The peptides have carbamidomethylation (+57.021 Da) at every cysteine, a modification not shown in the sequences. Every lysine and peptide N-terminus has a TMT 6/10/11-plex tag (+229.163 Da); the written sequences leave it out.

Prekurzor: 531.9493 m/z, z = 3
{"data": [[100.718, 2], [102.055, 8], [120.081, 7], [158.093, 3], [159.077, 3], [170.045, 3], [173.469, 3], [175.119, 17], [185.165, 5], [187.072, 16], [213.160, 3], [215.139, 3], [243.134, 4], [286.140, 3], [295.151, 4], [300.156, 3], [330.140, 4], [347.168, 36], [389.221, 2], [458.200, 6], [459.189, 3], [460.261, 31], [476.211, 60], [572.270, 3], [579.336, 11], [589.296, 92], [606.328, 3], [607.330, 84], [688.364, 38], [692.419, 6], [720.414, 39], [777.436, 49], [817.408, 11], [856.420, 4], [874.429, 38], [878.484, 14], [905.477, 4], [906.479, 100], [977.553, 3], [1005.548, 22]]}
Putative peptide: TEFLGEVLEGDR
How sure: secure, 99%
Calculated mass: 1592.8249 Da | Precursor error: +0.7 ppm | Protein match: Transmembrane 9 superfamily member (CHLRE_16g675958v5, A0A2K3CTZ8)
Annotated peaks: imm E 102.055 | imm F 120.081 | y(1)-NH3 158.093 | GE-CO internal 159.077 | y(1) 175.119 | VL-CO internal 185.165 | GE internal 187.072 | VL internal 213.160 | LE-CO internal 215.139 | LE internal 243.134 | GEV internal 286.140 | y(5)(2+) 295.151 | LGE internal 300.156 | y(3)-NH3 330.140 | y(3) 347.168 | y(4)-H2O 458.200 | y(4)-NH3 459.189 | b(2) 460.261 | y(4) 476.211 | y(5)-NH3 572.270 | a(3) 579.336 | y(5) 589.296 | b(3) 607.330 | y(6) 688.364 | a(4) 692.419 | b(4) 720.414 | b(5) 777.436 | y(7) 817.408 | y(8)-H2O 856.420 | y(8) 874.429 | a(6) 878.484 | b(6) 906.479 | a(7) 977.553 | b(7) 1005.548

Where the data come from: Biological source: Chlamydomonas reinhardtii. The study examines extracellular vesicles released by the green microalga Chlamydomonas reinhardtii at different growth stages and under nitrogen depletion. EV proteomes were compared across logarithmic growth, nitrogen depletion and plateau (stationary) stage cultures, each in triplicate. Experimental condition: material: extracellular vesicles from culture medium. Cleavage enzyme: trypsin. The measurements used Orbitrap Fusion as the mass spectrometer and HCD for fragmentation.